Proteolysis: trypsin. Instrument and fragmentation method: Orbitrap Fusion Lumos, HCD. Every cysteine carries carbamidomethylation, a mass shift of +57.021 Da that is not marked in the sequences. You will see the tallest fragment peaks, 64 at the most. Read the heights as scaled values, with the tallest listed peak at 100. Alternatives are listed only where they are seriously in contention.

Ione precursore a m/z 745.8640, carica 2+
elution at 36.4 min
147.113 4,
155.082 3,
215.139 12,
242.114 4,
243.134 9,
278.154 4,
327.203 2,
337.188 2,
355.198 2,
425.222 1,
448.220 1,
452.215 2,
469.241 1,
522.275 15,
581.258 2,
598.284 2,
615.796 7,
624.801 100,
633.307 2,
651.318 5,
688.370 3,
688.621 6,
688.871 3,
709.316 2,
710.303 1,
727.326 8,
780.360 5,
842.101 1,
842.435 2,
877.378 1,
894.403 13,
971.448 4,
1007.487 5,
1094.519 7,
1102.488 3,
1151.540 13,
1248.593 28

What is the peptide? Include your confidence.
IEPGSLNEEPFMK, 99%

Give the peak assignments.
147.113 is y1, 155.082 is int(PG), 215.139 is a2, 242.114 is int(PGS), 243.134 is b2, 278.154 is y2, 355.198 is int(PGSL), 425.222 is y3, 469.241 is int(PGSLN), 522.275 is y4, 598.284 is int(PGSLNE), 615.796 is y11-H2O^2, 624.801 is y11^2, 633.307 is y5-H2O, 651.318 is y5, 780.360 is y6, 877.378 is y7-NH3, 894.403 is y7, 1007.487 is y8, 1094.519 is y9, 1151.540 is y10, 1248.593 is y11